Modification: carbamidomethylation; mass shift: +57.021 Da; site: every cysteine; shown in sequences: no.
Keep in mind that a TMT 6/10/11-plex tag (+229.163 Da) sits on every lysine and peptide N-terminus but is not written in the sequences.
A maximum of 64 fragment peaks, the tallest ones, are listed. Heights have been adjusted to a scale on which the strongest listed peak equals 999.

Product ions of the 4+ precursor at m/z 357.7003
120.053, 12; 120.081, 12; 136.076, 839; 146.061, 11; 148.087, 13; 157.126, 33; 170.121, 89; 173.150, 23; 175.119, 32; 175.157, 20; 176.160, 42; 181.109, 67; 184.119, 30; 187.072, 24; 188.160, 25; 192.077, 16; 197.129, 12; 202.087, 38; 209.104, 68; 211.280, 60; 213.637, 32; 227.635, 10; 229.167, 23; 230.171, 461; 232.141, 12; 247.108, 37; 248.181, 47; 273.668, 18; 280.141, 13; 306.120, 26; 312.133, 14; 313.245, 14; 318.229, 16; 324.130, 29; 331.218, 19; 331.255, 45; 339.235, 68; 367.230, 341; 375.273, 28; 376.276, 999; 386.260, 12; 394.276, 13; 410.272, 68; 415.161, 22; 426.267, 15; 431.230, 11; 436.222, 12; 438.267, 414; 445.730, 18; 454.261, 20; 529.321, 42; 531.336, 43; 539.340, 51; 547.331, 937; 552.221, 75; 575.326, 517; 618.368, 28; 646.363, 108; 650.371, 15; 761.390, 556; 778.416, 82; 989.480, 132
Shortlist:
- HAHADQYK [almost certain, 99%]
Backbone bonds with an ion: 7 of 7; Observed mass: 1426.772 Da
Ion assignments: 376.28 y1 | 539.34 y2 | 367.23 b1 | 184.12 b1++ | 438.27 b2 | 575.33 b3 | 646.36 b4 | 761.39 b5 | 650.37 y3-NH3 | 436.22 b6-H2O++ | 339.24 a1 | 410.27 a2 | 547.33 a3 | 618.37 a4 | 181.11 int(AH-CO) | 187.07 int(AD) | 209.10 int(AH) | 280.14 int(AHA) | 324.13 int(HAD) | 136.08 imm Y | 230.17 cleaved tag

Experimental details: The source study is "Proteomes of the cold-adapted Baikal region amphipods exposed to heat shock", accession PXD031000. Experimental condition: organism: Eulimnogammarus verrucosus; material: whole body; mixed conditions: heat shock (24.6 °C, 24 h), control 6 °C before and after exposition, pooled reference. Digestion: trypsin. For these measurements the instrument was Q Exactive. The peak lists were processed by MaxQuant, which moves fragments of known charge to their 1+ m/z.